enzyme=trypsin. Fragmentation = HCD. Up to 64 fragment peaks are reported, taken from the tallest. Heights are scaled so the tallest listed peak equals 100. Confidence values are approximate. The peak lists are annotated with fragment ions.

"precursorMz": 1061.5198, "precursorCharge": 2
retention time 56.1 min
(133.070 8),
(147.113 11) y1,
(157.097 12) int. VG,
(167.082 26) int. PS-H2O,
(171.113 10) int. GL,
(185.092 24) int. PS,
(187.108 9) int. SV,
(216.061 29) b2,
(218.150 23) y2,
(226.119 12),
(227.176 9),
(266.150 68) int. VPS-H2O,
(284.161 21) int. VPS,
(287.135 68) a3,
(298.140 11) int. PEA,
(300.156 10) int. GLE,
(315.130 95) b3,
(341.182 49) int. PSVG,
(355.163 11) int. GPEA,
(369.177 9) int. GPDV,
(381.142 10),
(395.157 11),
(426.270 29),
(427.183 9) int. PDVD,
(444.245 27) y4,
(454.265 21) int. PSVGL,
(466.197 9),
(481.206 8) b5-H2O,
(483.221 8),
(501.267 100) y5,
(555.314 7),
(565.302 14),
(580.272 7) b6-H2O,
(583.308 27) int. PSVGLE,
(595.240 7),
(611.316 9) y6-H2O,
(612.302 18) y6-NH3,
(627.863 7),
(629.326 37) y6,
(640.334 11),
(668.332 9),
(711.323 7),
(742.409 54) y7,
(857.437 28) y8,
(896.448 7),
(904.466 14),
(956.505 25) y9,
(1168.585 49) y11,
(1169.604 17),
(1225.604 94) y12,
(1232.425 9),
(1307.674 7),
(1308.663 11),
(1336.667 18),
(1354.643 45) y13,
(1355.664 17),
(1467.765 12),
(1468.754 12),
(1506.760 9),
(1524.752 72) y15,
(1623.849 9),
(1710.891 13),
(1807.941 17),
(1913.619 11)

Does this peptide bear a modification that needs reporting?
Yes, the peptide is modified: carbamylation on the N-terminus.

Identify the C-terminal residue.
It is lysine (K).

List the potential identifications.
1. [Carbamyl]-GDVPSVGLEGPDVDLQGPEAK (very high, 99%)

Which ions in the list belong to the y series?
y1, y2, y4, y5, y6, y7, y8, y9, y11, y12, y13 and y15.